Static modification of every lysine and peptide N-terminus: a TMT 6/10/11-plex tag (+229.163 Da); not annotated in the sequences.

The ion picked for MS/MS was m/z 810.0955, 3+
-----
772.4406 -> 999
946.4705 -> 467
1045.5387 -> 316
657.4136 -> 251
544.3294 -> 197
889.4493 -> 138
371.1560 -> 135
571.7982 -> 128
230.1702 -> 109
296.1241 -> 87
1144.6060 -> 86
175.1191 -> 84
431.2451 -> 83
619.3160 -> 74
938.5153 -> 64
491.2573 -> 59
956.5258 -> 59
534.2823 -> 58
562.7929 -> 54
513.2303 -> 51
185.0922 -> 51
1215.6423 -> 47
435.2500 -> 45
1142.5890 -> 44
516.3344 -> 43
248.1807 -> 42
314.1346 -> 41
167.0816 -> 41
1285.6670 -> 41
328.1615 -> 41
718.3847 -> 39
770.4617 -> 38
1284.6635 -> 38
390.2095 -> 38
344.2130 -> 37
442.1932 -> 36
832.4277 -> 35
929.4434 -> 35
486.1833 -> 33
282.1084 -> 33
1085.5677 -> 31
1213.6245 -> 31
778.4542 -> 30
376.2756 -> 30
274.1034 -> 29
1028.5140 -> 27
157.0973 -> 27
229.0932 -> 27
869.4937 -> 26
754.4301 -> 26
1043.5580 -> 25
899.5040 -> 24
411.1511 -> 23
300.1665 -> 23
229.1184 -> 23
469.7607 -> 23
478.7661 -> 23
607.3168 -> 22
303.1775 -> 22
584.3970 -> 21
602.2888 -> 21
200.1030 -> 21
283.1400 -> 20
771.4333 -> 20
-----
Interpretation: NSILDPSEGAAVVGGNVQTSQR
Match confidence: 99%
Calculated mass: 2427.2557 Da
Explained intensity: 85%
Measured neutral mass: 2427.265 Da
Residues the ladder does not order: none
Marked peaks:
y1 175.1191
y2 303.1775
y3 390.2095
y4 491.2573
y5 619.3160
y6 718.3847
y7 832.4277
y8 889.4493
y9 946.4705
y10 1045.5387
y11 1144.6060
y12 1215.6423
b1 344.2130
b2 431.2451
b3 544.3294
b4 657.4136
b5 772.4406
b6 869.4937
b7 956.5258
b8 1085.5677
b9 1142.5890
b10 1213.6245
b11 1284.6635
y5-NH3 602.2888
y9-NH3 929.4434
y10-NH3 1028.5140
b5-H2O 754.4301
b7-H2O 938.5153
a3 516.3344
int(VG) 157.0973
int(PS-H2O) 167.0816
int(PS) 185.0922
int(GAA) 200.1030
int(GGN) 229.0932
int(LD) 229.1184
int(SEG) 274.1034
int(PSE-H2O) 296.1241
int(PSE) 314.1346
int(VGGN) 328.1615
int(PSEG) 371.1560
int(PSEGA) 442.1932
int(PSEGAA) 513.2303
tag ion 230.1702
b11+i 1285.6670

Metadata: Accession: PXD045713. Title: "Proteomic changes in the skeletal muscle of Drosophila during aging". The sample originates from Drosophila melanogaster. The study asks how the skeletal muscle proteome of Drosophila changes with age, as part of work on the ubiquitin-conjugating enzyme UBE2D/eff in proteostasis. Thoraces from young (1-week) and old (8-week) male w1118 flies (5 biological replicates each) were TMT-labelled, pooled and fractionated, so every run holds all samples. Sample conditions: run type: fraction series; strain: w1118; material: thorax (skeletal muscle), male; mixed conditions: age 1 week and 8 weeks; fraction: 14. The enzyme used for digestion was trypsin. MS/MS on Orbitrap Fusion, fragmentation by HCD.